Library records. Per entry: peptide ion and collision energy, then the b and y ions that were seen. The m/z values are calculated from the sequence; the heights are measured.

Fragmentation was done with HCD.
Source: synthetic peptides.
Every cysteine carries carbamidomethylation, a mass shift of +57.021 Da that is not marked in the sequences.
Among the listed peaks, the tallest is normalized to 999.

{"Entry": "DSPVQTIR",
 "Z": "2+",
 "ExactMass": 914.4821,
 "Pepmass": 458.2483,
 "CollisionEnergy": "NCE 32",
 "peakList": {"175.1190": [130, "y1"], "203.0663": [120, "b2"], "288.2030": [40, "y2"], "300.1190": [20, "b3"], "308.6925": [20, "y5 2+"], "357.2189": [949, "y6 2+"], "389.2507": [240, "y3"], "400.7349": [30, "y7 2+"], "517.3093": [999, "y4"], "616.3777": [490, "y5"], "713.4304": [549, "y6"]}}

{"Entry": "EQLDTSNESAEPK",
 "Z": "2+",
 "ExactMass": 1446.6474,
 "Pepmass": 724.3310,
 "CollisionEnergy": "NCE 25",
 "peakList": {"147.1128": [30, "y1"], "244.1656": [999, "y2"], "258.1085": [759, "b2"], "371.1925": [150, "b3"], "373.2082": [170, "y3"], "444.2453": [100, "y4"], "481.7249": [30, "y9 2+"], "486.2195": [60, "b4"], "531.2773": [270, "y5"], "539.2384": [20, "y10 2+"], "587.2672": [130, "b5"], "595.7804": [190, "y11 2+"], "659.8097": [40, "y12 2+"], "660.3199": [160, "y6"], "674.2991": [20, "b6"], "774.3629": [300, "y7"], "861.3948": [699, "y8"], "917.3847": [20, "b8"], "962.4425": [669, "y9"], "1004.4167": [10, "b9"], "1075.4539": [20, "b10"], "1077.4695": [999, "y10"], "1190.5536": [789, "y11"], "1204.4965": [70, "b11"]}}

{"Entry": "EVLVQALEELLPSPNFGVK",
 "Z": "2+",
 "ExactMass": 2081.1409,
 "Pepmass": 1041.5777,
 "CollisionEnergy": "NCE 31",
 "peakList": {"147.1128": [100, "y1"], "229.1183": [260, "b2"], "303.2027": [50, "y3"], "342.2024": [330, "b3"], "441.2708": [110, "b4"], "450.2711": [80, "y4"], "569.3293": [50, "b5"], "640.3665": [100, "b6"], "661.3668": [480, "y6"], "748.3988": [60, "y7"], "753.4505": [60, "b7"], "845.4516": [999, "y8"], "882.4931": [40, "b8"], "958.5356": [260, "y9"], "1011.5357": [110, "b9"], "1071.6198": [100, "y10"], "1124.6198": [50, "b10"], "1200.6624": [100, "y11"], "1329.7048": [100, "y12"], "1442.7889": [110, "y13"], "1513.8260": [70, "y14"]}}

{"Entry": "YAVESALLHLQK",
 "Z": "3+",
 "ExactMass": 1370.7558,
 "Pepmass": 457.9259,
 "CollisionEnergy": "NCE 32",
 "peakList": {"147.1128": [280, "y1"], "235.1077": [999, "b2"], "263.1608": [60, "y4 2+"], "275.1714": [150, "y2"], "319.7029": [60, "y5 2+"], "334.1761": [60, "b3"], "376.2449": [90, "y6 2+"], "388.2554": [270, "y3"], "411.7634": [80, "y7 2+"], "455.2794": [240, "y8 2+"], "519.8007": [220, "y9 2+"], "525.3143": [589, "y4"], "569.3350": [220, "y10 2+"], "604.8535": [110, "y11 2+"], "638.3984": [509, "y5"], "751.4825": [509, "y6"], "822.5196": [270, "y7"], "909.5516": [669, "y8"], "1038.5942": [350, "y9"]}}